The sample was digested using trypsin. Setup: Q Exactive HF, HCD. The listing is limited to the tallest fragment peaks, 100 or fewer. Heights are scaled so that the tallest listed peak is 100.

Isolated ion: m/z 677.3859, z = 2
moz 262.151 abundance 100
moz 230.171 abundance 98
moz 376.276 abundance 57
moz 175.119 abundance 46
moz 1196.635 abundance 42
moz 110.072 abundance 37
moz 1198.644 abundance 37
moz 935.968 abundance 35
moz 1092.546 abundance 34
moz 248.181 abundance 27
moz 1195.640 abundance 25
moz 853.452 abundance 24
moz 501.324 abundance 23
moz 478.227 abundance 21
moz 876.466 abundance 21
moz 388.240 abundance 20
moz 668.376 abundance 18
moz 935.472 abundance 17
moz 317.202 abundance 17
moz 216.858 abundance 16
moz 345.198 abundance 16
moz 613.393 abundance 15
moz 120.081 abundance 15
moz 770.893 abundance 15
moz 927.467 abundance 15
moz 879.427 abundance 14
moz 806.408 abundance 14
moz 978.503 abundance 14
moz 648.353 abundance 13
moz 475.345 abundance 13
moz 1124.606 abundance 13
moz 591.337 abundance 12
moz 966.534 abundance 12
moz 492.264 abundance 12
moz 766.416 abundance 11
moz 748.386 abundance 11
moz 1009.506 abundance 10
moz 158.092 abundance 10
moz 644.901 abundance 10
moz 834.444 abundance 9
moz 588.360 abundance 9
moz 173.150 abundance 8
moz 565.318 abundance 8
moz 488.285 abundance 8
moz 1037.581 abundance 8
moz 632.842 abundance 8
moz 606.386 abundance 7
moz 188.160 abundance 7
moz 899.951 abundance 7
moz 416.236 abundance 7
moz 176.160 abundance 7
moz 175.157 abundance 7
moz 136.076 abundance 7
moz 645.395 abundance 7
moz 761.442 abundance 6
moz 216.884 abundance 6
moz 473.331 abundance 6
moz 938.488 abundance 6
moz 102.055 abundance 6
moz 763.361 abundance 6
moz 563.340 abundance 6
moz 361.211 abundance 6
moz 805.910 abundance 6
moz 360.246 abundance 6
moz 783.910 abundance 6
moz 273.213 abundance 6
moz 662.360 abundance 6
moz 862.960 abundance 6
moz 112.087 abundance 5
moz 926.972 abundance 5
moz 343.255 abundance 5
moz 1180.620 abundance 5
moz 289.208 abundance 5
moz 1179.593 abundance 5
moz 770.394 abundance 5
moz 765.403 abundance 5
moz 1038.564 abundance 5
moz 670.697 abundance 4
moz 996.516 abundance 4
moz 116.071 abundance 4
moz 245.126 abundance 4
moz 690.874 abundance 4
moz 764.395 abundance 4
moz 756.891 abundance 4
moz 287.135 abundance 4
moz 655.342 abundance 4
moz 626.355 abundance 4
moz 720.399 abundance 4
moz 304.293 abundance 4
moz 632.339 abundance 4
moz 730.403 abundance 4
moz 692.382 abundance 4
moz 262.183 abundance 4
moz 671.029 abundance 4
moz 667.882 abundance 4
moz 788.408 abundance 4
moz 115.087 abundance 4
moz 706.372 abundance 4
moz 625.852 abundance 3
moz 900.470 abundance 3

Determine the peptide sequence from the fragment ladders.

The precursor has m/z 677.3859 and charge 2+, which gives a neutral mass of 1352.757 Da.

y series, C-terminal end first, starting from the mass of water plus a proton (19.018):
y1 376.276: +357.258 = K(+229.16)
y2 475.345: +99.069 = V
y3 606.386: +131.041 = M
y4 766.416: +160.030 = C(+57.02)
y5 853.452: +87.036 = S
y6 966.534: +113.082 = L/I
y7 1037.581: +71.047 = A
End of the y ladder to MH+: 316.18 = S with the terminal +229.16

b ions, from the N-terminus, starting at a proton (1.007):
b1 317.202: +316.195 = S with the terminal +229.16
b2 388.240: +71.038 = A
b3 501.324: +113.084 = L/I
b4 588.360: +87.036 = S
b5 748.386: +160.026 = C(+57.02)
b6 879.427: +131.041 = M
b7 978.503: +99.076 = V
Step from the final b ion to the whole peptide (MH+ - H2O): 357.25 = K(+229.16)

The peptide assignment is [+229.1629]-SALSC[+57.0215]MVK[+229.1629], for which the calculated mass is 1352.756 Da. Telling L from I takes more than these masses.

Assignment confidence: almost certain
Interpreted peaks: cleaved tag (230.171) | a1 (289.208) | b1 (317.202) | a2 (360.246) | y1 (376.276) | b2 (388.240) | a3 (473.331) | y2 (475.345) | b3 (501.324) | b4 (588.360) | y3 (606.386) | precursor-H2O 2+ (668.376) | b5 (748.386) | y4 (766.416) | y5 (853.452) | b6 (879.427) | y6 (966.534) | b7 (978.503) | y7 (1037.581)
Probably co-isolated: [+229.1629]-DFVGLDTDSR (2+, m/z 677.35): y1 (175.119) | y2 (262.151) | y4 (478.227) | b2 (492.264) | b3 (591.337) | b4 (648.353) | b5 (761.442) | y7 (763.361) | b6 (876.466) | b8 (1092.546)